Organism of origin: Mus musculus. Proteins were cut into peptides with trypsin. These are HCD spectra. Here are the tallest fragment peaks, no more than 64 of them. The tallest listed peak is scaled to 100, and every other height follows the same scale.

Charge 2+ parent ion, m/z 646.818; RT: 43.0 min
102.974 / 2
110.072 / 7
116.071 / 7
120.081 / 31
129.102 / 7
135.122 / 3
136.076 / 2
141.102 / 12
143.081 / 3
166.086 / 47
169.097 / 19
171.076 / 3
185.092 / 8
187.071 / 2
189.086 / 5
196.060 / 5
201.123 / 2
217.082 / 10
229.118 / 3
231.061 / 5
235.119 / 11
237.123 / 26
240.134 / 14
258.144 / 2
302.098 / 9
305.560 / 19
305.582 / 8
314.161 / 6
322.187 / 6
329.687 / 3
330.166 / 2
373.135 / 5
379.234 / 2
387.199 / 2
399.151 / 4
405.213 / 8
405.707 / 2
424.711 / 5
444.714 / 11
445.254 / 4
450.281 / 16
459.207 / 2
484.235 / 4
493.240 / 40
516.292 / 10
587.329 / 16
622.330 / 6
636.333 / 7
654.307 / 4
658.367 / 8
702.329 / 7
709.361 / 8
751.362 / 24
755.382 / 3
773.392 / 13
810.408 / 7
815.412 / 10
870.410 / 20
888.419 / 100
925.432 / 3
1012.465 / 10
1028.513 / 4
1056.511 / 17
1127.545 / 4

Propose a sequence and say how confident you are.
1. HPPLAAADDPAAF: high, 99%

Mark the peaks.
888.419  b9
166.086  y1
493.240  b10²⁺
120.081  imm F
237.123  y2
870.410  b9-H2O
169.097  int PA
1056.511  b11
587.329  b6
240.134  int PAA
773.392  b8
141.102  int PA-CO
235.119  b2
444.714  b9²⁺
516.292  b5
302.098  int ADD
405.213  y4
658.367  b7
110.072  imm H
314.161  b3-H2O
231.061  int DD
373.135  int AADD
399.151  int ADDP
1028.513  a11
445.254  b4
484.235  b10-H2O²⁺
1127.545  b12
329.687  b7²⁺
143.081  int AA
755.382  b8-H2O
187.071  int AD
387.199  b8²⁺
379.234  int PPLA

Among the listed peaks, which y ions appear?
y1, y2 and y4.

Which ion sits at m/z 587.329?
Ion: b6. m/z: 587.329. Corresponds to the first 6 residues (HPPLAA), charge 1+.

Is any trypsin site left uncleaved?
Missed cleavages: none.